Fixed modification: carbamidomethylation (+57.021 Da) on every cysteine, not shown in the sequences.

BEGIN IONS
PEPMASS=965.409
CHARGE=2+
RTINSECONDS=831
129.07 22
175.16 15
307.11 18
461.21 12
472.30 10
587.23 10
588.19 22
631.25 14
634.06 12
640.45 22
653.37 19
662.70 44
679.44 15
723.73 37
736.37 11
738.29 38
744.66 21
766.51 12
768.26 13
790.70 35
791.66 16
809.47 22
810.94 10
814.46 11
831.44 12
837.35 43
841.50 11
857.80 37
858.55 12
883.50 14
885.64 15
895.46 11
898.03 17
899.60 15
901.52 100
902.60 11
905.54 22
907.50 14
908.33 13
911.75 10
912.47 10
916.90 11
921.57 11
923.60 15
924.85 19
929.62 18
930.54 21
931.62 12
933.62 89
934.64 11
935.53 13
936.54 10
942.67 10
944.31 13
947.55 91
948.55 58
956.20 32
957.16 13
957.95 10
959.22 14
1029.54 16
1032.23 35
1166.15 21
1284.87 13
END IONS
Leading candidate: KGSSNNQDVVTCDM[+15.9949]ACK (probable)
Modified residues: oxidation on M14
Calculated monoisotopic mass: 1928.8026 Da
Share of listed intensity explained: 21%
Measured neutral mass: 1928.803 Da
Annotated peaks: 901.52 is y7 or y16++, 956.20 is precursor-H2O++, 640.45 is y5, 588.19 is b6, 930.54 is b9, 307.11 is y2, 1029.54 is b10, 883.50 is y7-H2O or b16-H2O++, 931.62 is b9 isotope, 831.44 is b8, 814.46 is b8-NH3, 912.47 is b9-H2O

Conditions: Digestion enzyme: trypsin. Spectrometer: Orbitrap Eclipse. Fragment m/z values are accurate only to about 0.5.